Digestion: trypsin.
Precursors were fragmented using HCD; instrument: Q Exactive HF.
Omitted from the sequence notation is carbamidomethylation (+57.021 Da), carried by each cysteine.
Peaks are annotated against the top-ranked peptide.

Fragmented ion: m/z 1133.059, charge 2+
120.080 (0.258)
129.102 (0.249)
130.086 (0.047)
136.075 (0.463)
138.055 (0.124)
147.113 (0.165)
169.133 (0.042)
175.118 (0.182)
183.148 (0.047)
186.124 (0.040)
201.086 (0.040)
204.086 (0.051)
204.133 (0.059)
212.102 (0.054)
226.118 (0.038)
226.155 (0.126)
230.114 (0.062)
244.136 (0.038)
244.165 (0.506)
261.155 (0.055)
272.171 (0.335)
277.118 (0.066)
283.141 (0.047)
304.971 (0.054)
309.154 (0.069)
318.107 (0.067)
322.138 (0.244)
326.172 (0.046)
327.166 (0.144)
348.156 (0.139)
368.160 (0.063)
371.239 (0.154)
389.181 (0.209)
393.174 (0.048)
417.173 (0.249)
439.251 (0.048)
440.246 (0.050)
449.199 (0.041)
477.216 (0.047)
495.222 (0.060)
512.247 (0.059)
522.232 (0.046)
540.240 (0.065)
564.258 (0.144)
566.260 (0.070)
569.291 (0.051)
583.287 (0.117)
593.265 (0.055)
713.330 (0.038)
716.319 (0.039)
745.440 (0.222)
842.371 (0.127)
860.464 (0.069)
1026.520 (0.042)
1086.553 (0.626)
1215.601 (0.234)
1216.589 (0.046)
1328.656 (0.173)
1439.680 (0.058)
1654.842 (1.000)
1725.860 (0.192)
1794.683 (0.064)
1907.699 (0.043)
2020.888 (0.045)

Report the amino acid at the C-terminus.
Arginine, R.

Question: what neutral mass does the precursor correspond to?
(m/z − 1.00728) × 2 = 2264.103 Da.

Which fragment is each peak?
{"y1+": 175.118, "y2+": 272.171, "y3+": 371.239, "y6+": 745.440, "y7+": 860.464, "y9+": 1086.553, "y10+": 1215.601, "y14+": 1654.842, "y15+": 1725.860, "b3+": 322.138, "b5+": 540.240, "b5-H2O+": 522.232, "b6-H2O+": 593.265, "a5+": 512.247, "internal-TQ-H2O": 212.102, "internal-TQ": 230.114, "internal-PTQ-H2O": 309.154, "internal-PTQ": 327.166, "internal-GYF": 368.160, "internal-PTQL": 440.246, "internal-PTQLE": 569.291, "internal-PEDQFV": 716.319, "immonium F": 120.080, "immonium Y": 136.075}

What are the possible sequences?
TGYFAAPTQLEPEDQFVVPR - 0.98